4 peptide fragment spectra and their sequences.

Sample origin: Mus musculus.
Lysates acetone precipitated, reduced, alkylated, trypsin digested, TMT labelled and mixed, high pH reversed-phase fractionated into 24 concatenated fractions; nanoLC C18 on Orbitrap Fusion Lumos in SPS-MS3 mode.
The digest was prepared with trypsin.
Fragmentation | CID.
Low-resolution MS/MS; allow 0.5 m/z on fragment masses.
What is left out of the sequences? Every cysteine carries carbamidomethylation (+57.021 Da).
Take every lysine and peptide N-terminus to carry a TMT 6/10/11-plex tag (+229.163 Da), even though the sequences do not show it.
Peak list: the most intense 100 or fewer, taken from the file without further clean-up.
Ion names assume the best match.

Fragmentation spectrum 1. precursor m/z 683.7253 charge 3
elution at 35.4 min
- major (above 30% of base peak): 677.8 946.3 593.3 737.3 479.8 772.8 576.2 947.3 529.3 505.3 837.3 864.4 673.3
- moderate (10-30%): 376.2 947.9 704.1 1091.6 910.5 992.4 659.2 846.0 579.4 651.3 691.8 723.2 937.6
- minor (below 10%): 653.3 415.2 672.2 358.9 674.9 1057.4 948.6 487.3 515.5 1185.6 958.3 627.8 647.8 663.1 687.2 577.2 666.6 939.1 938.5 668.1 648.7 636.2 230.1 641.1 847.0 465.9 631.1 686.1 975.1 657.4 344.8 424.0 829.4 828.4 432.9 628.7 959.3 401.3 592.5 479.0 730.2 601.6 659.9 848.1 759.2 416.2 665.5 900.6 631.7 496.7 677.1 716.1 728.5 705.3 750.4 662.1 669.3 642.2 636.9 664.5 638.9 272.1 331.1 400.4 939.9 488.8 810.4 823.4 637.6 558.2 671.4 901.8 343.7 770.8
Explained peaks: {"376.2": "y1+ +K", "505.3": "y2+ +E", "576.2": "y3+ +A", "704.1": "y4+ +Q", "864.4": "y5+ +C", "432.9": "y5++", "992.4": "y6+ +Q", "496.7": "y6++", "1091.6": "y7+ +V", "846.0": "y10++ +KLE", "829.4": "b3+ +EKL", "415.2": "b3++", "479.8": "b4++ +E", "529.3": "b5++ +V", "1185.6": "b6+ +Q", "593.3": "b6++", "673.3": "b7++ +C", "737.3": "b8++ +Q", "772.8": "b9++ +A", "837.3": "b10++ +E", "331.1": "a1+", "358.9": "b2++ or b1+", "677.8": "parent-H2O+++", "577.2": "y3+ isotope", "705.3": "y4+ isotope"}
Rank 1: EKLEVQCQAEK, 99%
Intensity explained: 59%
Protein match: A-kinase anchor protein 9 (Akap9, Q70FJ1)

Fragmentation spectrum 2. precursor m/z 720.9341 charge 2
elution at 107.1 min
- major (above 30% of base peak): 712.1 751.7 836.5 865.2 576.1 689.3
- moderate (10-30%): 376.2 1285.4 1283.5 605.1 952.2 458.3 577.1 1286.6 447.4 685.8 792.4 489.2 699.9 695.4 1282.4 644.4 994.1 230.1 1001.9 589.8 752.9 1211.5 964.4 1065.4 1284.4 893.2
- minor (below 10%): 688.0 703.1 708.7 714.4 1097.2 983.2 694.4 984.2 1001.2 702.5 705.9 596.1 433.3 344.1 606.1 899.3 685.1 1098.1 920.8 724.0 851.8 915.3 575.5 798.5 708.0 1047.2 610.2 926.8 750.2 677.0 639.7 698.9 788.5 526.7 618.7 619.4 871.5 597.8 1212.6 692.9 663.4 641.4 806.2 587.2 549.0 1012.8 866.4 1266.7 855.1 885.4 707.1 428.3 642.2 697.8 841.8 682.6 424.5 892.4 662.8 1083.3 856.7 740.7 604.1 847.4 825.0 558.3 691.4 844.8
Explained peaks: {"376.2": "y1+ +K", "489.2": "y2+ +L", "576.1": "y3+ +S", "689.3": "y4+ +L", "836.5": "y5+ +F", "344.1": "b1+ +N", "458.3": "b2+ +N", "605.1": "b3+ +F", "865.2": "b5+ +FL", "952.2": "b6+ +S", "1065.4": "b7+ +L", "558.3": "y3-H2O+", "587.2": "b3-H2O+", "847.4": "b5-H2O+", "712.1": "parent-H2O++", "606.1": "b3+ isotope", "866.4": "b5+ isotope"}
Rank 1: NNFFLSLK, 99%
Intensity explained: 36%
Protein match: Alpha-N-acetylneuraminate alpha-2,8-sialyltransferase ST8SIA3 (St8sia3, Q64689)

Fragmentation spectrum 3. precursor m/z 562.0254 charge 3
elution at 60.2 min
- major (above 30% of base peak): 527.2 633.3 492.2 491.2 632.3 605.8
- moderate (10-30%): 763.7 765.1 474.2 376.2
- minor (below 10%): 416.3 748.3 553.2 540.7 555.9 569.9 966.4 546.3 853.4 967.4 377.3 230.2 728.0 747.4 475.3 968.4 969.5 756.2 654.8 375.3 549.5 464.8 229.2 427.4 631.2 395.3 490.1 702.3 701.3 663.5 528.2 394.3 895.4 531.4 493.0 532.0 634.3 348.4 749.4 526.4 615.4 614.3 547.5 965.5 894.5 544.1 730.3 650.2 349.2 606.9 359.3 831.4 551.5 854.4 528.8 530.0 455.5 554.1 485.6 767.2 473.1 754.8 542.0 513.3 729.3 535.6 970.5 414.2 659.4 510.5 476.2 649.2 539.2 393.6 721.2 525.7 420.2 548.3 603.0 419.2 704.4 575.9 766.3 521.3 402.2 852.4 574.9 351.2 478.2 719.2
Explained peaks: {"376.2": "y1+ +K", "546.3": "y3+ +AV", "427.4": "y6++ +PPL", "663.5": "y8++ +DK", "474.2": "b2+ +ED", "416.3": "b3++ +K", "464.8": "b4++ +P", "569.9": "b6++ +PL", "605.8": "y7++ or b7++", "547.5": "y3+ isotope"}
Rank 1: EDKPPLAVK, 90%
Intensity explained: 14%
Protein match: Plexin-D1 (Plxnd1, Q3UH93)

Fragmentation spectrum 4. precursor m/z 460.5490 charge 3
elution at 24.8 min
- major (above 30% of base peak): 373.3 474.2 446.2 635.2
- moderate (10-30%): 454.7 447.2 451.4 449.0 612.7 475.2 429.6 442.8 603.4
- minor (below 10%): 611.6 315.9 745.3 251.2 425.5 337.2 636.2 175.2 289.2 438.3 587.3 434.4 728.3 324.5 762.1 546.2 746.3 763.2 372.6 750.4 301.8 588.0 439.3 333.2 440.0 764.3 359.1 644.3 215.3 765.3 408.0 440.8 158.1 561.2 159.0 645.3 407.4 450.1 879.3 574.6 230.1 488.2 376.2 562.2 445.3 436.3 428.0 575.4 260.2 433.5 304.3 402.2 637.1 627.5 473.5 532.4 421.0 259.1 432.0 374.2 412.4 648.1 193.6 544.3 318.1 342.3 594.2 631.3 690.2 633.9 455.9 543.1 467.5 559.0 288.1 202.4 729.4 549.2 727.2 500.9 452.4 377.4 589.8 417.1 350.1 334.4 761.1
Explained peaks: {"175.2": "y1+ +R", "289.2": "y3+ +GG", "449.0": "y4+ +C", "635.2": "y5+ +W", "750.4": "y6+ +D", "879.3": "y7+ +E", "440.0": "y7++", "251.2": "b2++ +RD", "315.9": "b3++ +E", "745.3": "b4+ +D", "373.3": "b4++", "546.2": "b6++ +WC", "603.4": "b8++ +GG", "454.7": "parent-H2O+++", "450.1": "y4+ isotope", "636.2": "y5+ isotope", "746.3": "b4+ isotope"}
Rank 1: RDEDWCGGR, 99%
Intensity explained: 39%
Protein match: Kalirin (Kalrn, A2CG49)